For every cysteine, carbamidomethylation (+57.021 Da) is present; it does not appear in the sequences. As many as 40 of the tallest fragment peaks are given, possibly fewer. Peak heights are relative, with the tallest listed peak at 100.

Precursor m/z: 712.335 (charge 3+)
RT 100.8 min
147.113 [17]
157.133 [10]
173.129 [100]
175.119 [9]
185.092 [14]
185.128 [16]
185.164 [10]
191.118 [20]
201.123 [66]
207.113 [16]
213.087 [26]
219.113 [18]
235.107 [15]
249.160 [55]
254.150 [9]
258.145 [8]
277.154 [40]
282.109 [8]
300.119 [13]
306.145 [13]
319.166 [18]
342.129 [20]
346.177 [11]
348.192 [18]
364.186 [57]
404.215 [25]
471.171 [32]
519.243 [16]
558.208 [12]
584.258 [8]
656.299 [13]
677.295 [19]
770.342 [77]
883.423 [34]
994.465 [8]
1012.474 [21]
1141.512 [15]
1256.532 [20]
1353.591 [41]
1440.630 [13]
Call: SLYLAFSPDEEIGGHDGAEK (99%)
Modified residues: none
Formula: C94H139N23O34
Theoretical neutral mass: 2133.9855 Da
Intensity explained: 94%
Bonds covered: 13 of 19
Precursor neutral mass: 2133.983 Da
Residues the ladder does not order: S1-L2, L4-F6, G17-E19
Ion assignments: 147.11 -> y1 | 404.22 -> y4 | 519.24 -> y5 | 656.30 -> y6 | 770.34 -> y8 | 883.42 -> y9 | 1012.47 -> y10 | 1141.51 -> y11 | 1256.53 -> y12 | 1353.59 -> y13 | 677.30 -> y13++ | 1440.63 -> y14 | 201.12 -> b2 | 364.19 -> b3 | 258.15 -> y2-H2O | 994.47 -> y10-H2O | 346.18 -> b3-H2O | 173.13 -> a2 | 157.13 -> int LA-CO | 185.09 -> int SP | 185.13 -> int LA | 191.12 -> int AF-CO | 207.11 -> int FS-CO | 213.09 -> int PD | 219.11 -> int AF | 235.11 -> int FS | 249.16 -> int LY-CO | 277.15 -> int LY | 282.11 -> int SPD-H2O | 300.12 -> int SPD | 306.15 -> int AFS | 342.13 -> int PDE | 348.19 -> int YLA | 471.17 -> int PDEE | 584.26 -> int PDEEI

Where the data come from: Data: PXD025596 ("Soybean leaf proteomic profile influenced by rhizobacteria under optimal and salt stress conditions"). Organism(s): Glycine max. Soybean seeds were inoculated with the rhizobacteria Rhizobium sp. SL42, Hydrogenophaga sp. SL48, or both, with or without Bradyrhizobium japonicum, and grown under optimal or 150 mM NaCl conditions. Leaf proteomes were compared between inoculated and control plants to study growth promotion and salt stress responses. Proteins were proteolysed with trypsin. Measurements were performed with Q Exactive HF as the instrument.